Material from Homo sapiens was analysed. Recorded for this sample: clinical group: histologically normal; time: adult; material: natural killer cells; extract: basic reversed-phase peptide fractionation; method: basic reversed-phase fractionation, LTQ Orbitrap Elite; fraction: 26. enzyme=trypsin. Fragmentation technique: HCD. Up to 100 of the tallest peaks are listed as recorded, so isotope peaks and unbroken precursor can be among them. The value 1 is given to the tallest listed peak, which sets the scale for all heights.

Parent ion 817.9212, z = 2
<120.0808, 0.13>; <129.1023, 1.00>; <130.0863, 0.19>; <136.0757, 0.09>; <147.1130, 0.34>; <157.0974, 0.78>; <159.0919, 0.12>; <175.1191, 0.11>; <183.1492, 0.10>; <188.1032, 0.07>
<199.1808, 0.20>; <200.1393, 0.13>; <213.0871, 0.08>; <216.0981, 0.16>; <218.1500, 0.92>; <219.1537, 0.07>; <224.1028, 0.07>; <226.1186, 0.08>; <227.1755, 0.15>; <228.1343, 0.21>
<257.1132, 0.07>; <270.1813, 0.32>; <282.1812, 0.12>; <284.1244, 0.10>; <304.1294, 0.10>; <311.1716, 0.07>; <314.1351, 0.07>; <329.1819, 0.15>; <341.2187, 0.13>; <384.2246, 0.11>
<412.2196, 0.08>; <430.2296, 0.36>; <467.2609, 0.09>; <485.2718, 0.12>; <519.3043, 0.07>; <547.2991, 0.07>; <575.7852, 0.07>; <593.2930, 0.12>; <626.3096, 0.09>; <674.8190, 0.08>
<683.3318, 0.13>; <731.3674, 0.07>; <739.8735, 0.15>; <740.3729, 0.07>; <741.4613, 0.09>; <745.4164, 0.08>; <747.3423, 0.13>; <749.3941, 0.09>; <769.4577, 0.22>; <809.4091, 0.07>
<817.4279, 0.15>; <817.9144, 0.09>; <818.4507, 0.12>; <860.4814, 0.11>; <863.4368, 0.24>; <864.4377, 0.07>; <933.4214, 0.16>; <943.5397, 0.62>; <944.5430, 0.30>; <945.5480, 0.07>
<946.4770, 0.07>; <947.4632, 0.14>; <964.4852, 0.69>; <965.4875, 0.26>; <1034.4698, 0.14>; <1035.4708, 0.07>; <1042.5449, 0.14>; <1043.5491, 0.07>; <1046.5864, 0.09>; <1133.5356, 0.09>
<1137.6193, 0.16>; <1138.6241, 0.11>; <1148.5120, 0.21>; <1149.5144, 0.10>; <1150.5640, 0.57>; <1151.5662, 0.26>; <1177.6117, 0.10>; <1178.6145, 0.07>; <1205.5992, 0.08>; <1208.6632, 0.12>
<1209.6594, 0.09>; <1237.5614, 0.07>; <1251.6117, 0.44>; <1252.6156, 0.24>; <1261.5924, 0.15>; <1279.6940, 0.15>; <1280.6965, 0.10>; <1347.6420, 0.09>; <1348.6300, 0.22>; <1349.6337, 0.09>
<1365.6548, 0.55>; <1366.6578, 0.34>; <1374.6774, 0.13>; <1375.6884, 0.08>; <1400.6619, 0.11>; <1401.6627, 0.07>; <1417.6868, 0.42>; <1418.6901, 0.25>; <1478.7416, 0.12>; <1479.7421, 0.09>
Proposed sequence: [Carbamyl]-LLNTWTNRYPDAK
Estimated confidence: confident
PTMs: carbamylation on the N-terminus
Calculated monoisotopic mass: 1633.8213 Da
Precursor mass error: +4.0 ppm
Protein match: DNA-dependent protein kinase catalytic subunit (PRKDC, P78527)
Species: Homo sapiens
Ions assigned: 147.1130 -> y1+, 218.1500 -> y2+, 430.2296 -> y4+, 593.2930 -> y5+, 749.3941 -> y6+, 863.4368 -> y7+, 964.4852 -> y8+, 1150.5640 -> y9+, 575.7852 -> y9++, 1251.6117 -> y10+, 626.3096 -> y10++, 1365.6548 -> y11+, 683.3318 -> y11++, 1478.7416 -> y12+, 739.8735 -> y12++, 157.0974 -> b1+, 270.1813 -> b2+, 384.2246 -> b3+, 485.2718 -> b4+, 1042.5449 -> b8+, 1205.5992 -> b9+, 1417.6868 -> b11+, 130.0863 -> y1-NH3+, 200.1393 -> y2-H2O+, 412.2196 -> y4-H2O+, 946.4770 -> y8-H2O+, 947.4632 -> y8-NH3+, 1133.5356 -> y9-NH3+, 1347.6420 -> y11-H2O+, 1348.6300 -> y11-NH3+, 674.8190 -> y11-NH3++, 467.2609 -> b4-H2O+, 1400.6619 -> b11-NH3+, 129.1023 -> a1+, 1177.6117 -> a9+, 809.4091 -> p-NH3++, 817.9144 -> p++, 188.1032 -> NT-CO internal, 213.0871 -> PD internal, 216.0981 -> NT internal, 228.1343 -> LN internal, 284.1244 -> PDA internal, 311.1716 -> LNT-H2O internal, 329.1819 -> LNT internal, 136.0757 -> immonium Y, 159.0919 -> immonium W, 219.1537 -> y2+ isotope, 740.3729 -> y12++ isotope, 864.4377 -> y7+ isotope, 965.4875 -> y8+ isotope, 1043.5491 -> b8+ isotope, 1151.5662 -> y9+ isotope, 1178.6145 -> a9+ isotope, 1252.6156 -> y10+ isotope, 1349.6337 -> y11-NH3+ isotope, 1366.6578 -> y11+ isotope, 1401.6627 -> b11-NH3+ isotope, 1418.6901 -> b11+ isotope, 1479.7421 -> y12+ isotope